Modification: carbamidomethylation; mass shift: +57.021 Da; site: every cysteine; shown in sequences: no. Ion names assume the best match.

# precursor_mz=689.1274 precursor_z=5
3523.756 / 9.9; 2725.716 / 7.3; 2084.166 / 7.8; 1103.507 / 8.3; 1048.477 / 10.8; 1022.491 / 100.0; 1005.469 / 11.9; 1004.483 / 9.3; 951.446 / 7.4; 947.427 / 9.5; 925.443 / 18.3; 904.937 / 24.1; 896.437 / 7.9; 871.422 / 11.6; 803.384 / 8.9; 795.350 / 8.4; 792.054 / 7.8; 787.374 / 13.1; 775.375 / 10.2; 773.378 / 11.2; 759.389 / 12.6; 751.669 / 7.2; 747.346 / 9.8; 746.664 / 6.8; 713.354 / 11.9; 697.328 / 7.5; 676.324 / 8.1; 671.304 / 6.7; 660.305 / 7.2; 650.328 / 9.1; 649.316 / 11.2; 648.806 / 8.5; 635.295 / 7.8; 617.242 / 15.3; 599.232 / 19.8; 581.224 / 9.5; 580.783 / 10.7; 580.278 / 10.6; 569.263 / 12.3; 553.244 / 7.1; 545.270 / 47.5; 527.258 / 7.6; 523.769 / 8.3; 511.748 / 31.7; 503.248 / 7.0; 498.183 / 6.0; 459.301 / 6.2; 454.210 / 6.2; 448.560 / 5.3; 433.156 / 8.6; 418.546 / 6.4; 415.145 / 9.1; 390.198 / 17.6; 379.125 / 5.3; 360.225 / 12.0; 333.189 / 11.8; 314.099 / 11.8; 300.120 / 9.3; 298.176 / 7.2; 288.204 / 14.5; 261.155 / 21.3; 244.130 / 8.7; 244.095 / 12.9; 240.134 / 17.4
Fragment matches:
| m/z | ion |
|---|---|
| 390.20 | y3 |
| 527.26 | y4 |
| 925.44 | y8 |
| 1022.49 | y9 |
| 511.75 | y9²⁺ |
| 580.28 | y10²⁺ |
| 648.81 | y11²⁺ |
| 904.94 | y17²⁺ |
| 649.32 | y18³⁺ |
| 433.16 | b4 |
| 1004.48 | y9-H2O |
| 1005.47 | y9-NH3 |
| 314.10 | b3-H2O |
| 415.15 | b4-H2O |
| 617.24 | b6-H2O |
| 240.13 | int(PAA) |
| 244.13 | int(TAA) |
| 298.18 | int(TPV) |
| 580.78 | y10²⁺ iso1 |
Best candidate: DSETTTPVPAAGGTNPHPTAAATHHPPEATHNEK
Assignment confidence: 0.90
Modifications: none; Theoretical neutral mass: 3440.5981 Da; Mass error: +0.7 ppm; Backbone bonds with an ion: 9 of 33; Order taken from the database: D1-T4, T5-P16, P18-T23, P27-T30, N32-K34

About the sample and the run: Enzyme: trypsin. The fragmentation method was HCD.